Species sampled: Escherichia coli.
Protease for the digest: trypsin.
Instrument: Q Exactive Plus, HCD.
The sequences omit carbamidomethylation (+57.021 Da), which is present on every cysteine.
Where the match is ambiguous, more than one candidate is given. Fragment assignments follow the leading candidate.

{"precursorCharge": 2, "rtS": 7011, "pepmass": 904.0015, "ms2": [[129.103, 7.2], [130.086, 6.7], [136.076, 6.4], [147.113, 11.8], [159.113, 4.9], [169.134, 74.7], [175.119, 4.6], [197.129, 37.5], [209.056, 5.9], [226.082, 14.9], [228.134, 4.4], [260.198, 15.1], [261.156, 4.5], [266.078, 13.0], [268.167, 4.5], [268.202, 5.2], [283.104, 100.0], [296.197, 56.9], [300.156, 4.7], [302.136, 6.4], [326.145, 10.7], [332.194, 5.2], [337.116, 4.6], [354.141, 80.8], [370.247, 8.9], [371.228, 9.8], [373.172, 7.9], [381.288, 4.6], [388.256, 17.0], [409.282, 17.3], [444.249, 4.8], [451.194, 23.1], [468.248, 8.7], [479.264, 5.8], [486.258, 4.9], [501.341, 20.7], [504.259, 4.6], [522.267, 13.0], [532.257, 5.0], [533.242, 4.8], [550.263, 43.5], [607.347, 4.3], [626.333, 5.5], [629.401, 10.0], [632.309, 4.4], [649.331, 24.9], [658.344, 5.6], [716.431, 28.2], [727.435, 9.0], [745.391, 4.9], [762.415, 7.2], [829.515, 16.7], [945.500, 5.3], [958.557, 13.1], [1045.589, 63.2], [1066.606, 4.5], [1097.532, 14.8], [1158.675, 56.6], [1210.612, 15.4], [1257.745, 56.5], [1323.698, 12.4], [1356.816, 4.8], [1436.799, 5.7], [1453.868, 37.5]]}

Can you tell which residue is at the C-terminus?
That is lysine (K).

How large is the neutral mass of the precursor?
By the relation M = (m/z − 1.00728) × 2, M is 1805.988 Da.

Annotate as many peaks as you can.
y1 +K at 147.113, y2 +L at 260.198, y3 +Q at 388.256, y4 +I at 501.341, y5 +Q at 629.401, y6 +S at 716.431, y7 +L at 829.515, y8 +E at 958.557, y9 +S at 1045.589, y10 +L at 1158.675, y11 +V at 1257.745, y12 +V at 1356.816, y13 +P at 1453.868, y13 2+ at 727.435, b2 +[-17.0265]-QN at 226.082, b3 +G at 283.104, b4 +A at 354.141, b5 +P at 451.194, b6 +V at 550.263, b7 +V at 649.331, b8 +L at 762.415, y1-H2O at 129.103, y1-NH3 at 130.086, y3-H2O at 370.247, y3-NH3 at 371.228, b2-NH3 at 209.056, b3-NH3 at 266.078, b4-NH3 at 337.116, b6-H2O at 532.257, b6-NH3 at 533.242, b7-NH3 at 632.309, b8-NH3 at 745.391, a4 at 326.145, a6 at 522.267, internal-PV-CO at 169.134, internal-PV at 197.129, internal-APV at 268.167, internal-PVV at 296.197, internal-PVVL at 409.282

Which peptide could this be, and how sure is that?
[-17.0265]-QNGAPVVLSELSQIQLK
Conf.: almost certain
Likely interfering peptide: SVDALLIDDIQFFANK, charge 2, m/z 904.97; its peaks: y2 at 261.156, b3 at 302.136, y3 at 332.194, b4 at 373.172, y4 at 479.264, b5 at 486.258, y5 at 626.333, y9 at 1097.532, y10 at 1210.612, y11 at 1323.698